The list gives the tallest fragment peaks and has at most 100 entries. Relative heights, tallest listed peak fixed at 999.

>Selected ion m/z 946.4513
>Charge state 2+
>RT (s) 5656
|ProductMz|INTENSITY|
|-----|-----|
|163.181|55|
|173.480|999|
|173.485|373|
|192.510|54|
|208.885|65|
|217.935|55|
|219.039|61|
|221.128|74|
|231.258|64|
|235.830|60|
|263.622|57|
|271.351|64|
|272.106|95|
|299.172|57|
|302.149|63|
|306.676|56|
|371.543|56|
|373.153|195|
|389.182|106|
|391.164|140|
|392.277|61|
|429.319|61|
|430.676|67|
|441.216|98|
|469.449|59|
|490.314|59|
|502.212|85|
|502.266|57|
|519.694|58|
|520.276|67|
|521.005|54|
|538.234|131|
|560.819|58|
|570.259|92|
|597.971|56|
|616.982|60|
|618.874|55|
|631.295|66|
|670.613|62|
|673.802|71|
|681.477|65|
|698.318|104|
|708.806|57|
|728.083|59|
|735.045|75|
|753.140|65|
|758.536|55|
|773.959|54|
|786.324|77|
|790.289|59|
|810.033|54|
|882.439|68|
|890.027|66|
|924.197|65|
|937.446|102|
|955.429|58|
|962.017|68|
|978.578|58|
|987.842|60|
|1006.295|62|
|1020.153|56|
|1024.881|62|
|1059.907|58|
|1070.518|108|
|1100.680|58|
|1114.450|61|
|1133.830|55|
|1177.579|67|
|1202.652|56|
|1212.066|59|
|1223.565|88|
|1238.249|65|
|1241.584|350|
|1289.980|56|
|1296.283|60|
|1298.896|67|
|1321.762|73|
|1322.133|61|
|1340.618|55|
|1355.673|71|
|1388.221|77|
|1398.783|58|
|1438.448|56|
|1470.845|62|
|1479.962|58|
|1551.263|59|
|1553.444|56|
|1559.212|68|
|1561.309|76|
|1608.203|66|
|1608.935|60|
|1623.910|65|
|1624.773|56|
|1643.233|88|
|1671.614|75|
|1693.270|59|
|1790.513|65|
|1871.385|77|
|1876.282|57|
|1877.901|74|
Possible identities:
1. MSATFIGNSTAIQEM(ox)FK (confidence 99%)
PTMs: oxidation on M15
Calculated mass: 1890.8856 Da
Intensity explained: 20%
Bonds covered: 8 of 16
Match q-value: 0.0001
Protein: Tubulin beta-1/beta-2 chain (TUBB1, P04690)
Organism: Chlamydomonas reinhardtii
Observed mass: 1890.888 Da
Order taken from the database: M1-T4, G7-N8, S9-T10, A11-I12, M15-K17
Annotated peaks: b3-H2O = 272.106 | b4-H2O = 373.153 | b4 = 391.164 | y3 = 441.216 | b5 = 538.234 | y4 = 570.259 | y5 = 698.318 | y7 = 882.439 | p-H2O++ = 937.446 | y9 = 1070.518 | y11-CH4SO = 1177.579 | y11-H2O = 1223.565 | y11 = 1241.584

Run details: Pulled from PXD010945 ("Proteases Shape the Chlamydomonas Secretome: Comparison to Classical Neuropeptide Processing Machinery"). Source species: Chlamydomonas reinhardtii. Sample conditions: material: soluble secretome of mating gametes; extract: SDS-PAGE gel slice, tryptic digest. Peptides were produced with trypsin as the protease. Instrument and fragmentation method: Orbitrap Fusion, HCD.